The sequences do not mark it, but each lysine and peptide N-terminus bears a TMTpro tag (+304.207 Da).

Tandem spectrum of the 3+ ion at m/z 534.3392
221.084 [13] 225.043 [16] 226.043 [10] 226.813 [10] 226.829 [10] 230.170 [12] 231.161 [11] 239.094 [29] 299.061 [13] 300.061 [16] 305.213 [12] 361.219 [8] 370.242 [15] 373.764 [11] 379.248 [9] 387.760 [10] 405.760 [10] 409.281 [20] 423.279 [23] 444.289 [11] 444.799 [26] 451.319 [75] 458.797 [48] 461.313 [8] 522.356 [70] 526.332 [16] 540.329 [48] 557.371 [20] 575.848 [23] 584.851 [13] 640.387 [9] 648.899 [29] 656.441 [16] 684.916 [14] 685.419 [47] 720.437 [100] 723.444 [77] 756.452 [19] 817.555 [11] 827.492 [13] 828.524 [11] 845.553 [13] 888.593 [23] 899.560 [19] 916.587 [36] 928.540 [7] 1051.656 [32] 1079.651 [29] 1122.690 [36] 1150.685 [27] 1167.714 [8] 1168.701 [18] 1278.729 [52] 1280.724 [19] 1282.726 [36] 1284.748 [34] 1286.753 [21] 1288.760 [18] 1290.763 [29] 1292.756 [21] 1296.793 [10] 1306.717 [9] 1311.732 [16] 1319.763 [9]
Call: RIVTAAYAK, near certain, 99%
Calculated mass: 1599.9958 Da; Error: +0.0 ppm; Share of listed intensity explained: 47%; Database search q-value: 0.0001; Residues whose order the peaks leave open: I2-V3
Labelled peaks:
451.319,y1
522.356,y2
685.419,y3
756.452,y4
827.492,y5
928.540,y6
461.313,b1
231.161,b1^2
387.760,b4^2
845.553,b5
423.279,b5^2
916.587,b6
458.797,b6^2
1079.651,b7
540.329,b7^2
1150.685,b8
575.848,b8^2
1122.690,y8-18
557.371,b2-17
656.441,b3-17
379.248,b4-17^2
828.524,b5-17
899.560,b6-17
817.555,a5
888.593,a6
1051.656,a7
305.213,intact tag

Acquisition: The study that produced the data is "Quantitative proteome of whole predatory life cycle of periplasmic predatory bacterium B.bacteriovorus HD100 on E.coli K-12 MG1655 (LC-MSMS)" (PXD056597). Sample from Bdellovibrio bacteriovorus HD100. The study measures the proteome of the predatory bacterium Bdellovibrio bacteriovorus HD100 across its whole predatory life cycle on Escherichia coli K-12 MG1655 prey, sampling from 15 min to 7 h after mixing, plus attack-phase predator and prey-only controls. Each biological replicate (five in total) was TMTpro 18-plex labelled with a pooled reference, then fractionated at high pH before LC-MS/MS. The protease here was trypsin. Instrument: Orbitrap Fusion Lumos.